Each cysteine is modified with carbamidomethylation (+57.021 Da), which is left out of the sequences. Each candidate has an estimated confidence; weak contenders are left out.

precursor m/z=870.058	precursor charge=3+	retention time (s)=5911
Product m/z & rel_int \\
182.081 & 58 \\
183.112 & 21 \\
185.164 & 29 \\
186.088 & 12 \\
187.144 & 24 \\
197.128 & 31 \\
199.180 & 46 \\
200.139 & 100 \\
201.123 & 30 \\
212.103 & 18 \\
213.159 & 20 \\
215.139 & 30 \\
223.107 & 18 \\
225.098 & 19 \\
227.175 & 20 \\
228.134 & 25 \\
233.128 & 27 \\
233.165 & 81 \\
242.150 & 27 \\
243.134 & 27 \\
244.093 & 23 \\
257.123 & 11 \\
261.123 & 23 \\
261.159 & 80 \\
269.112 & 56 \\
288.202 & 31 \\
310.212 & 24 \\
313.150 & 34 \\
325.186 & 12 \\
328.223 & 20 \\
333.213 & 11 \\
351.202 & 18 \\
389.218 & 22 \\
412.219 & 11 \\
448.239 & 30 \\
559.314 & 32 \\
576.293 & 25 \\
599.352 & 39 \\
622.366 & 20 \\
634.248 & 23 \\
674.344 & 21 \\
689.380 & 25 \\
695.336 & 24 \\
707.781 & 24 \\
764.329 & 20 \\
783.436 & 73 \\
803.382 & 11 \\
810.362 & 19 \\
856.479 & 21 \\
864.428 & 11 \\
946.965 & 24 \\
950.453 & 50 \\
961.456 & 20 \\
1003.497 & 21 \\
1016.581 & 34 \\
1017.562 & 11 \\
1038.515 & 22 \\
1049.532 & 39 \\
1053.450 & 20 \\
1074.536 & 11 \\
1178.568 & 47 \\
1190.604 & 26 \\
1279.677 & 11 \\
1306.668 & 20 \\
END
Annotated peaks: 351.202: y(3), 1038.515: y(10), 225.098: b(2), 695.336: b(6), 810.362: b(7), 1053.450: b(9)
Assignment: SHELDIDENPASDFDDSGSLLGFK
How sure: fairly high, 90%
Modified residues: none | Formula: C112H166N28O44 | Monoisotopic mass: 2607.1613 Da | Share of listed intensity explained: 7% | Bonds covered: 6 of 23 | Protein match: Trimethylguanosine synthase (TGS1, Q96RS0) | Species: Homo sapiens | Residues the ladder does not order: S1-H2, E3-I6, E8-N9, P10-F14, D15-L21, G22-K24

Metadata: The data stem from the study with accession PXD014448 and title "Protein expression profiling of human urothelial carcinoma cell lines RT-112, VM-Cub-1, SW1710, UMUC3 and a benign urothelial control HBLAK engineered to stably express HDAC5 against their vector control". The origin of the sample is Homo sapiens. The study examines how stable lentiviral overexpression of HDAC5 changes the proteome of four urothelial carcinoma cell lines (RT112, VM-Cub-1, SW1710, UM-UC-3), each compared with its vector-only control. A benign immortalized urothelial cell line (HBLAK) with vector only was included as a non-cancerous reference. Sample details: strain: VM-CUB-1; material: cultured cells; genotype: HDAC5 overexpression (lentiviral); health: urothelial carcinoma; medium: DMEM GlutaMAX with 10% fetal calf serum. Digestion protease: trypsin. Instrument: Q Exactive, HCD.